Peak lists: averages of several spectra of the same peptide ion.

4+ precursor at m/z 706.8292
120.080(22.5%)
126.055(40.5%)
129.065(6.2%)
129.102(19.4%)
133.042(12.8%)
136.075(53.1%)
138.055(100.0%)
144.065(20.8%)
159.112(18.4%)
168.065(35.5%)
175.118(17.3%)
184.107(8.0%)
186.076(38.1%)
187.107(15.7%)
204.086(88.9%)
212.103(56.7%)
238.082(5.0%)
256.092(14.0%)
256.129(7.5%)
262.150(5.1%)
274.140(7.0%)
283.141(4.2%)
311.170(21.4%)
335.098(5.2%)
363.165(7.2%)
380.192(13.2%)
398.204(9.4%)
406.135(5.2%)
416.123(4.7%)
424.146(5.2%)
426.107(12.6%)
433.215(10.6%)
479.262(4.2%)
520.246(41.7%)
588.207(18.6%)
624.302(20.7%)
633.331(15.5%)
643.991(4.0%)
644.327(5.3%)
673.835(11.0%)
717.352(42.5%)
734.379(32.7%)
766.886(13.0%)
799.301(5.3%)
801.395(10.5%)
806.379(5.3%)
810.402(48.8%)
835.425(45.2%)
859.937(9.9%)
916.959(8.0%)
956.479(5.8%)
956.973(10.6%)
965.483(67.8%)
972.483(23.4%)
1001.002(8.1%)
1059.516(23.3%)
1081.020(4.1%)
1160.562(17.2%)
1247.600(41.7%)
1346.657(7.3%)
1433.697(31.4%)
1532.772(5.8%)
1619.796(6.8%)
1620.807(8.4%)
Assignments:
y1+	175.118
y2+	262.150
y5+	433.215
y6+	520.246
y7+	633.331
y8+	734.379
y9+	835.425
y10+	972.483
y11+	1059.516
y12+	1160.562
y13+	1247.600
y13++	624.302
y14+	1346.657
y14++	673.835
y15+	1433.697
y15++	717.352
y16+	1532.772
y16++	766.886
y17+	1619.796
y17++	810.402
y18++	859.937
y19++	916.959
y20++	965.483
y20+++	643.991
y21++	1001.002
y22++	1081.020
y17-H2O++	801.395
y20-H2O++	956.479
y20-NH3++	956.973
int VS-CO	159.112
int PN-CO	184.107
int VS	187.107
int PN	212.103
int SVS-H2O	256.129
int SVS	274.140
int APN	283.141
int PNV	311.170
int PNVS	398.204
imm. C(cam)	133.042
y20+++ isotope	644.327
y17+ isotope	1620.807
Putative peptide: SRM(ox)SGEC(cam)APNVSVSVSTSHTTISGGGSR
Estimated confidence: very high
Modified residues: oxidation on M3 and carbamidomethylation on C7; Elemental formula: C110H186N38O45S2; Calculated monoisotopic mass: 2823.2876 Da; Backbone bonds with an ion: 20 of 27; Protein's organism: Homo sapiens; Order not fixed by the main ion series: S1-E6

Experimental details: Source organism: Homo sapiens. Fragmentation by HCD.